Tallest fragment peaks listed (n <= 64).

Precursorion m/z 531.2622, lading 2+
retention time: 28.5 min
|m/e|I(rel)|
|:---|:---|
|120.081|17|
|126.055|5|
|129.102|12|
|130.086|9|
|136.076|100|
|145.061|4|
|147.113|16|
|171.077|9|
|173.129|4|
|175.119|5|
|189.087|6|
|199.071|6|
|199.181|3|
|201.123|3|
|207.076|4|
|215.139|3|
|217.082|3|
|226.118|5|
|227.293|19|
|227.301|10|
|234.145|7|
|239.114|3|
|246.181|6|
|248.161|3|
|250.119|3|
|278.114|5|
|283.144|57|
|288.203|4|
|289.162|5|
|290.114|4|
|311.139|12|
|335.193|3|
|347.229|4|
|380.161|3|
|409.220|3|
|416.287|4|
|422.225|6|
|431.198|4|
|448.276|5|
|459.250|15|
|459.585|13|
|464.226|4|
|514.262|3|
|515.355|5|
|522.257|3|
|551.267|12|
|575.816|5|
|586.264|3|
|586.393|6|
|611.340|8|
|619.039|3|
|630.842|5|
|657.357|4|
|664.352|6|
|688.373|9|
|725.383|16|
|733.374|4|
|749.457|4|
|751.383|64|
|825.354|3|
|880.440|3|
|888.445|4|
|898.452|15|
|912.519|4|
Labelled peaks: y1 (147.113) | y2 (248.161) | y3 (335.193) | y4 (422.225) | y5 (551.267) | y6 (664.352) | y7 (751.383) | y8 (898.452) | b2 (311.139) | y1-H2O (129.102) | y1-NH3 (130.086) | y7-H2O (733.374) | y8-H2O (880.440) | b3-H2O (380.161) | a2 (283.144) | prec-H2O 2+ (522.257) | int. ST-H2O (171.077) | int. SI-CO (173.129) | int. ST (189.087) | int. ES-H2O (199.071) | int. SI (201.123) | int. ES (217.082) | imm(F) (120.081) | imm(Y) (136.076)
Match: YFSIESSTK (99%)
Elemental formula: C48H72N10O17
Theoretical neutral mass: 1060.5077 Da
Bond coverage: 8 of 8
Species: Homo sapiens
Observed mass: 1060.510 Da

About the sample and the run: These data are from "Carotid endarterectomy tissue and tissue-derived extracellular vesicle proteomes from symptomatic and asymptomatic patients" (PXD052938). Taxon: Homo sapiens. Digestion was done with trypsin. Instrument = Orbitrap Exploris 480; fragmentation = HCD.